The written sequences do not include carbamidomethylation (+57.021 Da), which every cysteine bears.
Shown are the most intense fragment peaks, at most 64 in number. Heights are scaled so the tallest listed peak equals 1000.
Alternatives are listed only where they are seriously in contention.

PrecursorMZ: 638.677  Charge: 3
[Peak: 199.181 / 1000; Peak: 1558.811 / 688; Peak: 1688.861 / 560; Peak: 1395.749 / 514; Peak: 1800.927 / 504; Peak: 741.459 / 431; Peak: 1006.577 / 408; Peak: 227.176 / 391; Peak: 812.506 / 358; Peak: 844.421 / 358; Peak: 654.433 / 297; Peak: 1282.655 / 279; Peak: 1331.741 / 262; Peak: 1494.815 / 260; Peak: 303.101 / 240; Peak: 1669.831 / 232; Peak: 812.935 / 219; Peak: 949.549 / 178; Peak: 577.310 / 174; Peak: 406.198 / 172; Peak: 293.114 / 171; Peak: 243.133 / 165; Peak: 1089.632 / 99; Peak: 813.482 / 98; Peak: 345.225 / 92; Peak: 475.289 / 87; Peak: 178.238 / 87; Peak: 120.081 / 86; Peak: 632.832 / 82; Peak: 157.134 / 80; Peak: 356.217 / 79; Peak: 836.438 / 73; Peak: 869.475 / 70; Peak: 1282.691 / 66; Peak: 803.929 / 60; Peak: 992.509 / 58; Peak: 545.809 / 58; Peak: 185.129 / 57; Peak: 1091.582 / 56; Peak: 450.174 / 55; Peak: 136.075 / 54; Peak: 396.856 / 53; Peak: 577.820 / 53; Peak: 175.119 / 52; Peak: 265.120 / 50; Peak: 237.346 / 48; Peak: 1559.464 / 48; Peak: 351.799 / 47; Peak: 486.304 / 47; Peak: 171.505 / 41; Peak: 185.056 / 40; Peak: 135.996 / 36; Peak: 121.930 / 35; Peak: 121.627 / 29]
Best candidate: ILEYLEM[Oxidation]GHASPVLGLR [0.99]
Formula: C86H140N22O25S
Calculated monoisotopic mass: 1913.0081 Da
Cleavages seen: 13 of 16
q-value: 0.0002
Peak assignments: 175.119 [y1], 345.225 [y3], 654.433 [y6], 741.459 [y7], 812.506 [y8], 949.549 [y9], 475.289 [y9^2], 1006.577 [y10], 577.310 [y11^2], 1282.655 [y12], 1395.749 [y13], 1558.811 [y14], 844.421 [y15^2], 1800.927 [y16], 227.176 [b2], 356.217 [b3], 632.832 [y12-H2O^2], 1331.741 [y13-CH4SO], 1494.815 [y14-CH4SO], 1669.831 [y15-H2O], 199.181 [a2], 243.133 [internal LE], 265.120 [internal EY-CO], 293.114 [internal EY], 406.198 [internal LEY], 136.075 [immonium Y]

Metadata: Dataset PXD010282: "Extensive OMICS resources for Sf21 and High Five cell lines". Species in the dataset: Spodoptera frugiperda and Trichoplusia ni. Experimental condition: strain: High Five; material: cells; extract: tryptic peptides, high pH reversed-phase prefractionated; method: MaxQuant Andromeda peak list, HCD FTMS. Protein digestion was performed with trypsin. Charge deconvolution was applied to those fragments whose charge was readable.